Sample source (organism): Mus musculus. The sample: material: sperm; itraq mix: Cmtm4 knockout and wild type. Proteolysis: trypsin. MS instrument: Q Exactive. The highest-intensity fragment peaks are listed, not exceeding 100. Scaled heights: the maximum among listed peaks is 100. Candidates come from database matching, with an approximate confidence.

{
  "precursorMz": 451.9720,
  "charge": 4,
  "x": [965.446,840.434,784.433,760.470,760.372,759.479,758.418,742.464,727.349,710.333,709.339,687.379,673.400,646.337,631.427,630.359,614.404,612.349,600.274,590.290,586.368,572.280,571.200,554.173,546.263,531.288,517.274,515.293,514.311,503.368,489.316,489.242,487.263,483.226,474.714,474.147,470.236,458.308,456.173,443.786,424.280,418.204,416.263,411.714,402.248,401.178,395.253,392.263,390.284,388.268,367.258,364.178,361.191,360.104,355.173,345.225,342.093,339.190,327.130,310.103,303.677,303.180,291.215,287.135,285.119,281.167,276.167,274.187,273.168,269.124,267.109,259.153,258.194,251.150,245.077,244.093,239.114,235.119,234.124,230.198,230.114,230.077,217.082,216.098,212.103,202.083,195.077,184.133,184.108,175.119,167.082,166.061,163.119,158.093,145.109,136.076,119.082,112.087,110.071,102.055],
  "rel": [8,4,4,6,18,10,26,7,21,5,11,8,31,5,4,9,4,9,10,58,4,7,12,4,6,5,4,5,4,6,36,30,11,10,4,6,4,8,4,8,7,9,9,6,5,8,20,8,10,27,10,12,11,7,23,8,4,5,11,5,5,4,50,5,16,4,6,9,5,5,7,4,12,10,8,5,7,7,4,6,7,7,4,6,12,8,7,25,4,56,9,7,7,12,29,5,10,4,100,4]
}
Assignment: (itraq4)-LHPNDEDIHTANER
Match probability: 0.99
Elemental formula: C72[13C]3H117N24[15N]O27
Mass error: -1.8 ppm
Explained intensity: 54%
Backbone bonds with an ion: 10 of 13
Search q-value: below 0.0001
From protein: Argininosuccinate lyase (Asl, Q91YI0)
Peaks accounted for: 102.055 -> Imm-E, 110.071 -> Imm-H, 112.087 -> Imm-R-NH3, 145.109 -> intact tag, 158.093 -> y1-NH3, 175.119 -> y1, 184.108 -> int(PN-CO), 202.083 -> int(ND-CO), 212.103 -> int(PN), 216.098 -> int(NE-CO), 217.082 -> int(DE-CO), 230.077 -> int(ND), 230.198 -> a1, 235.119 -> int(HP), 239.114 -> int(HT), 244.093 -> int(NE), 245.077 -> int(DE), 251.150 -> int(IH), 258.194 -> b1, 287.135 -> y2-NH3, 303.677 -> b4(2+), 327.130 -> int(PND), 342.093 -> int(DED-H2O), 355.173 -> y6-H2O(2+), 360.104 -> int(DED), 361.191 -> b5(2+), 364.178 -> y6(2+), 367.258 -> a2, 395.253 -> b2, 401.178 -> y3-NH3, 411.714 -> y7-H2O(2+), 418.204 -> y3, 456.173 -> int(PNDE), 474.147 -> int(NDED), 474.714 -> b7-NH3(2+), 483.226 -> b7(2+), 489.242 -> y4, 571.200 -> int(PNDED), 572.280 -> y5-H2O, 590.290 -> y5, 600.274 -> y10(2+), 709.339 -> y6-H2O, 727.349 -> y6, 840.434 -> y7, 965.446 -> b7